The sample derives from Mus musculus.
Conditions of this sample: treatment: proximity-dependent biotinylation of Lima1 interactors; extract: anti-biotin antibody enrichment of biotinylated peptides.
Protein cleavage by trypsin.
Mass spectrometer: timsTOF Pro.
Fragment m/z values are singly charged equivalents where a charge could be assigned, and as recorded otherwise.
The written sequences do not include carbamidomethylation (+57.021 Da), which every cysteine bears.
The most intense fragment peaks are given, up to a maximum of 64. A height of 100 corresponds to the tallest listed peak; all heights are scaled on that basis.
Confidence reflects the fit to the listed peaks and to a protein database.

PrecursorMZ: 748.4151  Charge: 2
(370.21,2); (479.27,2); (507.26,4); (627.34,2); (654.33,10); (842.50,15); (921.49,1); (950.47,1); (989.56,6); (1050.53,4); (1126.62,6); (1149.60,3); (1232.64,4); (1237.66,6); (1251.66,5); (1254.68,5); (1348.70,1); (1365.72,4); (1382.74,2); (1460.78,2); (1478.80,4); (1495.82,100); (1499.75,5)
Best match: LQQHFPGIEVTVK (0.99)
Modified residues: none | Chemical formula: C69H110N18O19 | Error: -2.5 ppm | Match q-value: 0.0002 | Source protein: Ribonuclease H2 subunit A (Rnaseh2a, Q9CWY8) | Residues: 154-166 | Taxon: Mus musculus | Observed mass: 1494.816 Da | Residues the ladder does not order: P6-I8, T11-K13
Peak assignments:
(370.21,2) (b3); (479.27,2) (a4); (507.26,4) (b4); (627.34,2) (none); (654.33,10) (b5); (842.50,15) (y8); (921.49,1) (b8); (950.47,1) (none); (989.56,6) (y9); (1050.53,4) (b9); (1126.62,6) (y10); (1149.60,3) (b10); (1232.64,4) (b11-H2O); (1237.66,6) (y11-NH3); (1251.66,5) (none); (1254.68,5) (y11); (1348.70,1) (none); (1365.72,4) (y12-NH3); (1382.74,2) (y12); (1460.78,2) (none); (1478.80,4) (none); (1495.82,100) (parent); (1499.75,5) (none)